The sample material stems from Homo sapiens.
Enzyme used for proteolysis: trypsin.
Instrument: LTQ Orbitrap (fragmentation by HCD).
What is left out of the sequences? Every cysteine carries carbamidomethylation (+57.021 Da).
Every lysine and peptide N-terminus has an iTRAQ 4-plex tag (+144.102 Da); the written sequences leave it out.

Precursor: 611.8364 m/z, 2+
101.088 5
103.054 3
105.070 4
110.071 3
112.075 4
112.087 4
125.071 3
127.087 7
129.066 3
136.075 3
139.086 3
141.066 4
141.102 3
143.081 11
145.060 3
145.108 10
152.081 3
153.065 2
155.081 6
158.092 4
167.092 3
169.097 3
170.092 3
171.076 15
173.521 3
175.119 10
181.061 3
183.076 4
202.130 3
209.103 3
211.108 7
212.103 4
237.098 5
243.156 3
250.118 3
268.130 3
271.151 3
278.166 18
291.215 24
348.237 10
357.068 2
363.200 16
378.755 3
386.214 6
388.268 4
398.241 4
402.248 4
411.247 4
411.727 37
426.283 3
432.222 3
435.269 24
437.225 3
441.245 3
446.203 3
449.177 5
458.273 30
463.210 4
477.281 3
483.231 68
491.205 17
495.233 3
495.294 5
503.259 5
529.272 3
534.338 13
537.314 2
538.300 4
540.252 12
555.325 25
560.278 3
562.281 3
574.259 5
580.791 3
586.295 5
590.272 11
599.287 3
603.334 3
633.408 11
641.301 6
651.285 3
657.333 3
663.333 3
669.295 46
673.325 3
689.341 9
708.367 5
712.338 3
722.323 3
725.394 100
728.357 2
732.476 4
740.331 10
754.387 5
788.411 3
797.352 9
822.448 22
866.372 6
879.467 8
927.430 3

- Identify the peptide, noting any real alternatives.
  GCEVVVSGK, 0.99

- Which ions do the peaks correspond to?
  145.108 [cleaved tag], 202.130 [b1], 291.215 [y1], 348.237 [y2], 435.269 [y3], 463.210 [a3], 491.205 [b3], 534.338 [y4], 562.281 [a4], 590.272 [b4], 633.408 [y5], 689.341 [b5], 732.476 [y6], 788.411 [b6]

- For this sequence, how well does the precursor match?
  Error -4.0 ppm vs. calculated m/z 611.8388.

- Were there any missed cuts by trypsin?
  Count: 0.

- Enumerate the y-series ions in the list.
  y1, y2, y3, y4, y5 and y6.

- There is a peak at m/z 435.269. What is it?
  You are looking at y3 at m/z 435.269, which corresponds to the last 3 residues (SGK), charge 1+.